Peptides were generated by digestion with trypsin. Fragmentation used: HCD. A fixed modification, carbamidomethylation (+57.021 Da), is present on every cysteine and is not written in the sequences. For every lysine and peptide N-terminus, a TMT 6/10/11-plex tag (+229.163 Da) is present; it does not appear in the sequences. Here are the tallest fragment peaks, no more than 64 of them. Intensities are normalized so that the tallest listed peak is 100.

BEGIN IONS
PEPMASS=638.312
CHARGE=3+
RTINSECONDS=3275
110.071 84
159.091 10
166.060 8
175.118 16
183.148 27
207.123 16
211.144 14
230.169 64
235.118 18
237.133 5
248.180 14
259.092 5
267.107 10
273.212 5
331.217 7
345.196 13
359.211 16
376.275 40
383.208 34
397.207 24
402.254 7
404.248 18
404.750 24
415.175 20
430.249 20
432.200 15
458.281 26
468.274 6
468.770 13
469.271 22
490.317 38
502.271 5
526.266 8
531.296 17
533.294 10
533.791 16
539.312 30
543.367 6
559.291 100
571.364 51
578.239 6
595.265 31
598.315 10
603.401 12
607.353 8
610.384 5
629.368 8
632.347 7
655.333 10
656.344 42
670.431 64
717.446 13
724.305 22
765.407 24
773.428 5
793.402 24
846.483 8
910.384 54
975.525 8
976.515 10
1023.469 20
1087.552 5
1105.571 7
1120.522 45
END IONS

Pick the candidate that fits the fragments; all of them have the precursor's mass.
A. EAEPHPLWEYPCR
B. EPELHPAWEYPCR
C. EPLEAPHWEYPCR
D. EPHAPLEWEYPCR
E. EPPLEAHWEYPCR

Candidate A: EAEPHPLWEYPCR. b and y ions matched to peaks: 14 for A, 7 for B, 7 for C, 7 for D and 7 for E.

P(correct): 99%
Fragment assignments:
- 559.291: b3
- 110.071: H immonium
- 230.169: intact tag
- 910.384: y6
- 1120.522: y8
- 656.344: b4
- 595.265: y4
- 183.148: internal-PL-CO
- 793.402: b5
- 397.207: b5++
- 765.407: a5
- 724.305: y5
- 430.249: b2
- 1023.469: y7
- 415.175: y3-NH3
- 235.118: internal-PH
- 531.296: a3
- 359.211: b1
- 175.118: y1
- 207.123: internal-PH-CO
- 432.200: y3
- 211.144: internal-PL
- 159.091: W immonium
- 526.266: internal-PLWE
- 402.254: a2
- 331.217: a1
- 578.239: y4-NH3
- 502.271: b7++